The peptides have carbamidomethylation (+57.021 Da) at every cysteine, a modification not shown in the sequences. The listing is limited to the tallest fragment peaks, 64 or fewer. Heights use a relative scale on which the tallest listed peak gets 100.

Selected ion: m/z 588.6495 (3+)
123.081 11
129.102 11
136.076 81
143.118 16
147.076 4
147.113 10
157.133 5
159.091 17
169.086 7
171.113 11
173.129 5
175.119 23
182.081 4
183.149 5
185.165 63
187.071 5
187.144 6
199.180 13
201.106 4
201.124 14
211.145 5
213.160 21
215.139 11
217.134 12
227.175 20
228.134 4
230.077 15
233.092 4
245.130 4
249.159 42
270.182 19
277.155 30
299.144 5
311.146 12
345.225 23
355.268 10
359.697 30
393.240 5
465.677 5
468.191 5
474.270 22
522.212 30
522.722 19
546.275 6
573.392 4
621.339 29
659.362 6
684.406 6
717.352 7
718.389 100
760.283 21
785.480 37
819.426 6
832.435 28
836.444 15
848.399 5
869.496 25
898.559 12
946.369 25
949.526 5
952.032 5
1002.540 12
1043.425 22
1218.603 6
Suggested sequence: VIGIYSEGLNPFEGIR
How sure: secure, 99%
Modified residues: none
Calculated monoisotopic mass: 1762.9254 Da
From protein: Acyl-CoA synthetase (GL50803_0086511, A0A644F3M5)
Protein positions: 580-595
Protein's organism: Giardia intestinalis
Ions assigned:
123.081 11 none
129.102 11 none
136.076 81 imm. Y
143.118 16 internal IG-CO
147.076 4 none
147.113 10 none
157.133 5 none
159.091 17 none
169.086 7 none
171.113 11 internal IG
173.129 5 none
175.119 23 y1
182.081 4 none
183.149 5 none
185.165 63 a2
187.071 5 internal EG
187.144 6 none
199.180 13 none
201.106 4 none
201.124 14 none
211.145 5 none
213.160 21 b2
215.139 11 none
217.134 12 internal PF-CO
227.175 20 none
228.134 4 internal LN
230.077 15 none
233.092 4 none
245.130 4 internal PF
249.159 42 internal IY-CO
270.182 19 b3
277.155 30 internal IY
299.144 5 none
311.146 12 none
345.225 23 y3
355.268 10 none
359.697 30 y6++
393.240 5 none
465.677 5 none
468.191 5 none
474.270 22 y4
522.212 30 none
522.722 19 none
546.275 6 none
573.392 4 none
621.339 29 y5
659.362 6 none
684.406 6 none
717.352 7 none
718.389 100 y6
760.283 21 none
785.480 37 none
819.426 6 b8
832.435 28 y7
836.444 15 none
848.399 5 none
869.496 25 none
898.559 12 none
946.369 25 none
949.526 5 none
952.032 5 none
1002.540 12 y9
1043.425 22 none
1218.603 6 y11

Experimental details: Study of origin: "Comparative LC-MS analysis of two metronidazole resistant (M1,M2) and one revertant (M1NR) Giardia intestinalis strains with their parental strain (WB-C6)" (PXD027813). The sample was taken from Giardia lamblia ATCC 50803. Trophozoites grown to 80% confluence in TYI-S-33, PBS-washed pellets lysed in octyl glucopyranoside/6 M urea, reduced, alkylated, on-filter trypsin digest; label-free 150 min C18 reversed-phase gradient on Q Exactive Plus Orbitrap. Experimental condition: material: trophozoite cells; medium: TYI-S-33; strain: WB-C6; genotype: parental, metronidazole sensitive. For digestion, trypsin was used. MS/MS on Q Exactive Plus, fragmentation by HCD.